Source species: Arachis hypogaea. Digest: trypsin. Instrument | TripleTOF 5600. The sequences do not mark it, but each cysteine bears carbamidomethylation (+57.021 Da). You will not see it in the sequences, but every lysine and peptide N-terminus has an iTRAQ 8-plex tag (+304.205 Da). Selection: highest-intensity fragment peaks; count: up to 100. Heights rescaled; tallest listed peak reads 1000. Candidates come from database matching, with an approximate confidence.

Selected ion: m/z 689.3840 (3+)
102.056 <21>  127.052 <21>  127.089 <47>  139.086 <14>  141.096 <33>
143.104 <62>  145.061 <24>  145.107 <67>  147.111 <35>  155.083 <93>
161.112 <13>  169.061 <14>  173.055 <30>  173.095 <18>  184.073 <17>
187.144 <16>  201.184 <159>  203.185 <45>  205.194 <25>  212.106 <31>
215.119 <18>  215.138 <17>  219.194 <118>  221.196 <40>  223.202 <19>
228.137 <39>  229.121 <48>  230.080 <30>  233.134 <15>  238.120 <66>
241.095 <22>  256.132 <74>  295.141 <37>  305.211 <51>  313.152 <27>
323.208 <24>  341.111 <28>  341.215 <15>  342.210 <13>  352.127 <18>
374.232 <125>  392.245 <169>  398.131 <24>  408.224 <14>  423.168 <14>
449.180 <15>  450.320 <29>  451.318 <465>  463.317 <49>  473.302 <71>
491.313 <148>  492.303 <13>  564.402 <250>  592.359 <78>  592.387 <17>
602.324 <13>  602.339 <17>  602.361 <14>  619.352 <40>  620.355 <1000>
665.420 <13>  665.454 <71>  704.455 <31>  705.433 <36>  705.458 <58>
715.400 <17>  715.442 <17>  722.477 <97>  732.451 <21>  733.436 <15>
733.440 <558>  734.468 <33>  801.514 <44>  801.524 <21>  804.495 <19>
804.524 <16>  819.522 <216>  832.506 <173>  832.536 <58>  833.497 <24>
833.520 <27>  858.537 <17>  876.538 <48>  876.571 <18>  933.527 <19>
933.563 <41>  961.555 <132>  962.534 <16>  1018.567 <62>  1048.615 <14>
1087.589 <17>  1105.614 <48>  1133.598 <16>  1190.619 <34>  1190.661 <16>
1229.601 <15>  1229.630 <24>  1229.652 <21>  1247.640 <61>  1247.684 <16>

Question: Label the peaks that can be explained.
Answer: 451.318 = y1, 564.402 = y2, 665.454 = y3, 722.477 = y4, 819.522 = y5, 876.538 = y6, 933.563 = y7, 1105.614 = y9, 392.245 = b1, 491.313 = b2, 620.355 = b3, 733.440 = b4, 832.506 = b5, 961.555 = b6, 1018.567 = b7, 1133.598 = b8, 1190.619 = b9, 1247.640 = b10, 704.455 = y4-18, 801.514 = y5-18, 858.537 = y6-18, 715.400 = y12-17(2+), 473.302 = b2-18, 602.339 = b3-18, 1229.630 = b10-18, 463.317 = a2, 592.359 = a3, 145.061 = int GN(+0.98)-28, 155.083 = int GP, 173.055 = int GN(+0.98), 187.144 = int TI-28, 215.138 = int TI, 313.152 = int GPGT, 102.056 = immonium E, 305.211 = intact tag

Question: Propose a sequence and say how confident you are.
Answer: SVEIVEGN(+0.98)GGPGTIK (very strong)

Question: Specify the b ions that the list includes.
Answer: b1, b2, b3, b4, b5, b6, b7, b8, b9 and b10.

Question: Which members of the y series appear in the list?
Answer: y1, y2, y3, y4, y5, y6, y7 and y9.

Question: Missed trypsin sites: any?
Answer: There are none.

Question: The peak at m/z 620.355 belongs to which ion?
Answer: At m/z 620.355: b3, corresponding to the first 3 residues (SVE), charge 1+.